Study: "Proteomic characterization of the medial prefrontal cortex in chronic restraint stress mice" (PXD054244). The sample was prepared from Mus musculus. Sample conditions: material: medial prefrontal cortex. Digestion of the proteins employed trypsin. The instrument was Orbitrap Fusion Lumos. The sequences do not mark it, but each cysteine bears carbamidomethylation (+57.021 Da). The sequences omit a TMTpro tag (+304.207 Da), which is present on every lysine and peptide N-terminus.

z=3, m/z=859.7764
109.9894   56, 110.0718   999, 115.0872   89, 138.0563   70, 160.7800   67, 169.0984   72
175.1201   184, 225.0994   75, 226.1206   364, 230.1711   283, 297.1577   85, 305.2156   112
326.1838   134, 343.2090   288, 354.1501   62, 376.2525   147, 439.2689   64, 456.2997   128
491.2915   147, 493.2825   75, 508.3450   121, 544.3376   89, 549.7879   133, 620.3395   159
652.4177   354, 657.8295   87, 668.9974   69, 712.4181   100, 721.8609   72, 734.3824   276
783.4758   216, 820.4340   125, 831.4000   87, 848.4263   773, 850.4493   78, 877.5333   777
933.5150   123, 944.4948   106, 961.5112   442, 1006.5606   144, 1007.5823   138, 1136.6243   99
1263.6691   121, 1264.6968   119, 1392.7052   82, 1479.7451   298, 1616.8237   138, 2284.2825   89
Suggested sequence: WENNIHSEQEEPQPVLPAR (very high)
Formula: C107[13C]7H174N30[15N]2O36; Monoisotopic mass: 2576.2944 Da; Mass error: +5.0 ppm; Matched intensity: 77%; Backbone bonds with an ion: 15 of 18; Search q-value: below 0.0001; Species: Mus musculus; Neutral mass: 2576.307 Da; Residues the ladder does not order: P12-Q13, P14-V15, P17-A18
Ion assignments:
imm. H 110.0718
internal PA 169.0984
y1 175.1201
internal HS 225.0994
internal PQ 226.1206
tag ion 305.2156
y3-NH3 326.1838
y3 343.2090
y8++ 439.2689
y4 456.2997
b1 491.2915
b6++ 549.7879
b2 620.3395
y6 652.4177
b8++ 657.8295
b9++ 721.8609
b3 734.3824
a4 820.4340
b4-NH3 831.4000
b4 848.4263
y8 877.5333
a5 933.5150
b5-NH3 944.4948
b5 961.5112
y9 1006.5606
y11 1263.6691
y12 1392.7052
y13 1479.7451
y14 1616.8237